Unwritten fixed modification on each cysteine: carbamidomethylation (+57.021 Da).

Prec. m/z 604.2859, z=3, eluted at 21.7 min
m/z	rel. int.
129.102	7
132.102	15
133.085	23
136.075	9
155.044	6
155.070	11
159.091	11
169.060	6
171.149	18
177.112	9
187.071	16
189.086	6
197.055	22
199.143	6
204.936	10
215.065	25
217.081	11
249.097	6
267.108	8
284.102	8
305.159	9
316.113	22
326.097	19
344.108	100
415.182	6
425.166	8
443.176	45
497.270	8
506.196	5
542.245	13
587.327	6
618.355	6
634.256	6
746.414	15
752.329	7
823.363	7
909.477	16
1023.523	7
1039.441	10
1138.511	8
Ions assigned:
y1 +L	132.102
y4 +HEV	497.270
b2 +(ac)-DG	215.065
b3 +E	344.108
b4 +V	443.176
b5 +V	542.245
b2-H2O	197.055
b3-H2O	326.097
b4-H2O	425.166
a2	187.071
a3	316.113
a4	415.182
internal-VV-CO	171.149
internal-SE-CO	189.086
internal-VV	199.143
internal-SE	217.081
internal-HE-H2O	249.097
internal-HE	267.108
Leading candidate: (ac)-DGEVVSEATQQQHEVL 40%

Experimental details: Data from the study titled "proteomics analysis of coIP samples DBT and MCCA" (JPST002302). Sample species: Mus musculus. Experimental condition: genotype: wild type; treatment: anti-MCCA antibody pull-down. Proteins were digested with trypsin. Acquired on Q Exactive with HCD.